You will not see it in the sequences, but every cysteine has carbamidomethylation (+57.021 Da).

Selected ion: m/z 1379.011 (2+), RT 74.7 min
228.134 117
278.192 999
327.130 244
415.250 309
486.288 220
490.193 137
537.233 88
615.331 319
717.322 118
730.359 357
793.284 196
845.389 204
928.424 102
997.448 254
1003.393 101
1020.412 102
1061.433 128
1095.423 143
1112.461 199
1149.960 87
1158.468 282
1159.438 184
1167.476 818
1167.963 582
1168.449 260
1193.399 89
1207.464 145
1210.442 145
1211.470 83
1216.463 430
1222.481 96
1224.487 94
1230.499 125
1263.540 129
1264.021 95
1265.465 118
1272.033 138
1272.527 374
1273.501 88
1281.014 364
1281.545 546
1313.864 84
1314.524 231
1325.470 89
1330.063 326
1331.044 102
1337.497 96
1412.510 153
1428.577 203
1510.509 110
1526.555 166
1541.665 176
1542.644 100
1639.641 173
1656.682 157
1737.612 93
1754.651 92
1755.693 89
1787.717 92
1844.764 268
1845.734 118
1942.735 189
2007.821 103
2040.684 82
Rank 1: INPDNYGMDLNSDDS[+79.9663]T[+79.9663]DDEAHPR[+6.0201] (very high, 99%)
Mods: phosphorylation on S15, phosphorylation on T16 and a heavy SILAC label on R23
Formula: C98[13C]6H157N31O51P2S
Explained intensity: 41%
Bonds covered: 10 of 22
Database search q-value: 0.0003
Organism: Homo sapiens
Stretches of unproven order: I1-N2, P3-Y6, G7-D9, L10-D14, S15-T16, P22-R23
Annotated peaks:
228.134 117 b2
278.192 999 y2
327.130 244 int. NPD
415.250 309 y3
486.288 220 y4
490.193 137 int. PDNY
537.233 88 b5-NH3
615.331 319 y5
717.322 118 b6
730.359 357 y6
793.284 196 ?
845.389 204 y7
928.424 102 y8-H3PO4
997.448 254 ?
1003.393 101 b9-NH3
1020.412 102 b9
1061.433 128 ?
1095.423 143 y9-H3PO4
1112.461 199 ?
1149.960 87 ?
1158.468 282 ?
1159.438 184 ?
1167.476 818 ?
1167.963 582 ?
1168.449 260 ?
1193.399 89 y9
1207.464 145 ?
1210.442 145 y10-H3PO4
1211.470 83 ?
1216.463 430 y21-H3PO4^2
1222.481 96 ?
1224.487 94 ?
1230.499 125 ?
1263.540 129 ?
1264.021 95 ?
1265.465 118 ?
1272.033 138 ?
1272.527 374 ?
1273.501 88 ?
1281.014 364 ?
1281.545 546 ?
1313.864 84 ?
1314.524 231 ?
1325.470 89 y11-H3PO4
1330.063 326 ?
1331.044 102 ?
1337.497 96 ?
1412.510 153 y12-H3PO4
1428.577 203 ?
1510.509 110 ?
1526.555 166 y13-H3PO4
1541.665 176 ?
1542.644 100 ?
1639.641 173 y14-H3PO4
1656.682 157 ?
1737.612 93 y14
1754.651 92 y15-H3PO4
1755.693 89 ?
1787.717 92 ?
1844.764 268 ?
1845.734 118 ?
1942.735 189 y17-H3PO4
2007.821 103 ?
2040.684 82 y17

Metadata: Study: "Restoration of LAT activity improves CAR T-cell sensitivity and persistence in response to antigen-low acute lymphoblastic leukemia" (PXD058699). Species sampled: Homo sapiens. Sample conditions: strain: Jurkat (CD22BBz CAR clone) co-incubated with NALM6; material: cells; time: 15 min co-incubation; extract: phosphopeptides (TiO2 and Fe-NTA enrichment); fraction: high pH fraction 5. Peptides were produced with trypsin as the protease. Measured on Q Exactive HF-X (HCD).